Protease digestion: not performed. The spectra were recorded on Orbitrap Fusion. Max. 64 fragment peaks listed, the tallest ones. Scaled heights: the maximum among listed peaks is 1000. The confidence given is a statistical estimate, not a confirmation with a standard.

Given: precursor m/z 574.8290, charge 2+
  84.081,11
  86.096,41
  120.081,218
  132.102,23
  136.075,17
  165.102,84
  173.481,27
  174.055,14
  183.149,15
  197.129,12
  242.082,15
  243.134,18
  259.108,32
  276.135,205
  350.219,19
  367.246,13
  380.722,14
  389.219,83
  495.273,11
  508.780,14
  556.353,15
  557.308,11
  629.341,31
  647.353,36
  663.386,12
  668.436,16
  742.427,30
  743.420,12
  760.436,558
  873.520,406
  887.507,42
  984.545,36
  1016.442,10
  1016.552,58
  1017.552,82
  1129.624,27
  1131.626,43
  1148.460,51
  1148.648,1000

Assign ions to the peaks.
132.10 y1, 663.39 y5, 760.44 y6, 380.72 y6 2+, 873.52 y7, 276.14 b2, 389.22 b3, 1017.55 b8, 742.43 y6-H2O, 984.55 y8-NH3, 259.11 b2-NH3, 1148.65 precursor, 367.25 PLR internal, 629.34 PLRFD internal, 86.10 immonium L/I, 120.08 immonium F

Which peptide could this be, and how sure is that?
#1 FQLPLRFDL 98%